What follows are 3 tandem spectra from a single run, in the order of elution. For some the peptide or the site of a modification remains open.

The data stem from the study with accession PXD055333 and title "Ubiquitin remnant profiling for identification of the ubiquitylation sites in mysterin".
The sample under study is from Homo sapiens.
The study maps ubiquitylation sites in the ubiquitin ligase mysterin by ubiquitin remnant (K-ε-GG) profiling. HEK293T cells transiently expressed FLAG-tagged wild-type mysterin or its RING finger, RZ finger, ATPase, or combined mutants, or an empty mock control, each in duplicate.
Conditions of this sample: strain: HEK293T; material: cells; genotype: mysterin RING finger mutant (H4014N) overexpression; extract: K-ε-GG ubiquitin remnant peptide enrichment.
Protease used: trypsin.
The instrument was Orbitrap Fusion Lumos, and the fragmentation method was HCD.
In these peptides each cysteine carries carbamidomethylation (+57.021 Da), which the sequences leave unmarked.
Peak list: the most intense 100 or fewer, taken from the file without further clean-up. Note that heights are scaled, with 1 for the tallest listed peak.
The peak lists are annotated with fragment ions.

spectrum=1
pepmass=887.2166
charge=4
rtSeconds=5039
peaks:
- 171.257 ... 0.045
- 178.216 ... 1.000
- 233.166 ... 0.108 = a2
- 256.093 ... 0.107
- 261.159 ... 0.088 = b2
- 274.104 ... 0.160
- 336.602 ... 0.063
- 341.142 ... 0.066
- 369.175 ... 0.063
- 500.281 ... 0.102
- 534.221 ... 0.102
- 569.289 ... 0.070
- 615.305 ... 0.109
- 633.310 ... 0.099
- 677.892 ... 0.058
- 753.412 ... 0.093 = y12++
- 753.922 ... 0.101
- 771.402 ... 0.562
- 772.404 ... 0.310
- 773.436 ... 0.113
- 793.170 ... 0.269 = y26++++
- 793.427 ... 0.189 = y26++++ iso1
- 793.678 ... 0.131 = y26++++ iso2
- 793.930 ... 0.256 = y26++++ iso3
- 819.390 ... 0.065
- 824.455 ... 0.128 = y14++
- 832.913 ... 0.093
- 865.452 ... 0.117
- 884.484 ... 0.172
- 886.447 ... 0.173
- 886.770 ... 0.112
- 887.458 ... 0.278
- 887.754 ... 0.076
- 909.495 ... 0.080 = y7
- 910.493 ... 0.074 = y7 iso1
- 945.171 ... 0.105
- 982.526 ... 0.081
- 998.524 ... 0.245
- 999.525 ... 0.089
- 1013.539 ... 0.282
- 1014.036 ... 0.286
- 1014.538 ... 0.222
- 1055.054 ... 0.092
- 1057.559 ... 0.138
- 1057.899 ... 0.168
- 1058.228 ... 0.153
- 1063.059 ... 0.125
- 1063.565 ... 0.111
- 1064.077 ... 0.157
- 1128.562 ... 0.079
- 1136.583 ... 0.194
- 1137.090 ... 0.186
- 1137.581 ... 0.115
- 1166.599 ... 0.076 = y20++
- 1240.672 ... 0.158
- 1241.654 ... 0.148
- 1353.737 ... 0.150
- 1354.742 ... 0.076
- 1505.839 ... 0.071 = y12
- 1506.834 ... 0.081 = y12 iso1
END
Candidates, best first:
  LFDPQLK[+114.0429]EKPEEESLAAPTWLVHLQQVER with an M+1 precursor (confidence 0.35)
  LFDPQLKEK[+114.0429]PEEESLAAPTWLVHLQQVER with an M+1 precursor (confidence 0.25)
These differ only in where the modification sits.
Measured neutral mass: 3544.837 Da (M+1 peak)

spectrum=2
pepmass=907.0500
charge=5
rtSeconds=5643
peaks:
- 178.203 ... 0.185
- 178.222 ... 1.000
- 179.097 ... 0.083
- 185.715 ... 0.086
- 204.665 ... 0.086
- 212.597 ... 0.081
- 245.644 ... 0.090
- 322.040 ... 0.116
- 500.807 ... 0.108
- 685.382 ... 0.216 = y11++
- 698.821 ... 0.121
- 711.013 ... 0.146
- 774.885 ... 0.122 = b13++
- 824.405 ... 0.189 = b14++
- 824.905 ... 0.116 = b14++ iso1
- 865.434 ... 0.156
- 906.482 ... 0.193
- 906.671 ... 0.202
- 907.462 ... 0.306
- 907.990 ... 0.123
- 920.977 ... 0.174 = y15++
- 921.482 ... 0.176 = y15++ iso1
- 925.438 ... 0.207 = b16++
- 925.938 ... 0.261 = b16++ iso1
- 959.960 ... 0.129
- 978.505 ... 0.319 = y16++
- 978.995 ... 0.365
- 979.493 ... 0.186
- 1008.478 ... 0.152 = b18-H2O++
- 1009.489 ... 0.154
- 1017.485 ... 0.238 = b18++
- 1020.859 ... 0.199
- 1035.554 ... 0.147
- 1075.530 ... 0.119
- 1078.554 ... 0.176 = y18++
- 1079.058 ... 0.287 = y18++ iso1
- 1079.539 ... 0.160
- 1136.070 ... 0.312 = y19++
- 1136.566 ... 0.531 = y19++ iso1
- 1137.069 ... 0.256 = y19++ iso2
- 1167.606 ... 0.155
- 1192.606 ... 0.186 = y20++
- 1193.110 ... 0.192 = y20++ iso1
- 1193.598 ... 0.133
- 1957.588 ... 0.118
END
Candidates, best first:
  RPGYGAYDAFK[+114.0429]HAVSDPSILDSLDLNEDEREVLINNINR with an M+1 precursor (confidence 0.90)
PTMs: a diglycine remnant of ubiquitin on K11
Measured neutral mass: 4530.214 Da (M+1 peak)

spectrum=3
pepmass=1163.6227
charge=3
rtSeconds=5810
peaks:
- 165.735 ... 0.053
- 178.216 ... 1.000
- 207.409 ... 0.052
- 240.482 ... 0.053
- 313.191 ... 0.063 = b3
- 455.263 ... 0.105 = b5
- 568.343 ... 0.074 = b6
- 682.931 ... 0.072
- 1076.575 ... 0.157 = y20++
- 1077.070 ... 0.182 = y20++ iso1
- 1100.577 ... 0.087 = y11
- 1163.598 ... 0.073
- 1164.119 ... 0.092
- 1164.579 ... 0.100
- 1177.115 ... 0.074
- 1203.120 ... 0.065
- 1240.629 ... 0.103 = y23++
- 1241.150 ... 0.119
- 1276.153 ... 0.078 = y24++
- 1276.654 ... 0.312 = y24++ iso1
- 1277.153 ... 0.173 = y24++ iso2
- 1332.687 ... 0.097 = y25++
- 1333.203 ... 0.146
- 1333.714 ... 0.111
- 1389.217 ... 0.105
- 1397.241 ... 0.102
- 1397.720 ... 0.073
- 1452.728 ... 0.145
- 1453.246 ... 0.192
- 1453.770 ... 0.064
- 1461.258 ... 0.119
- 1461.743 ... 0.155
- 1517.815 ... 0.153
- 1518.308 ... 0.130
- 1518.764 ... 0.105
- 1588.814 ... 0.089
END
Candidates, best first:
  ALQAAIQQLAEAQPEATAK[+114.0429]NLLHSLQSSGIGSK with an M+1 precursor (confidence 0.80)
Measured neutral mass: 3487.846 Da (M+1 peak)